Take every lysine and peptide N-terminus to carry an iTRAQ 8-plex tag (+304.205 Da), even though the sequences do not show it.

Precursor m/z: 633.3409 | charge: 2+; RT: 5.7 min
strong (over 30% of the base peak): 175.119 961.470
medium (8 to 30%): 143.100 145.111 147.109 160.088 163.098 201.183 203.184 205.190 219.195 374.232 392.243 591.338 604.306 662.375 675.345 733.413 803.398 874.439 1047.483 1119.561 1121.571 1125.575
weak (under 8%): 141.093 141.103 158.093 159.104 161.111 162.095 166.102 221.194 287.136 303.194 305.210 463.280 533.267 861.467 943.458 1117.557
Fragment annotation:
| m/z | ion |
|---|---|
| 175.12 | y1 |
| 533.27 | y4 |
| 604.31 | y5 |
| 675.35 | y6 |
| 803.40 | y7 |
| 874.44 | y8 |
| 392.24 | b1 |
| 463.28 | b2 |
| 591.34 | b3 |
| 662.38 | b4 |
| 733.41 | b5 |
| 861.47 | b6 |
| 158.09 | y1-NH3 |
| 287.14 | y2-NH3 |
| 305.21 | tag ion |
Leading candidate: SAQAAQTER
P(correct): 0.99
Lower-ranked matches: n/a
Modifications: only the fixed ones | Bond coverage: 7 of 8

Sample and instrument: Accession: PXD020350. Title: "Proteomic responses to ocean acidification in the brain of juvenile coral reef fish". The biological material was derived from Acanthochromis polyacanthus. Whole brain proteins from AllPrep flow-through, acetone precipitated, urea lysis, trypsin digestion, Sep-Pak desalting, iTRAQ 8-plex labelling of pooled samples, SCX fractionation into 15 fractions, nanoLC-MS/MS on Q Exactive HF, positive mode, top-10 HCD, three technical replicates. Experimental condition: material: whole brain; time: juvenile, 5 weeks old; extract: protein, tryptic peptides, SCX fractionated; mixed channels: control and elevated CO2 (short-term, long-term, inter-generational) for sensitive and tolerant parental phenotypes. Protease used: trypsin. The mass spectrometer was Q Exactive HF.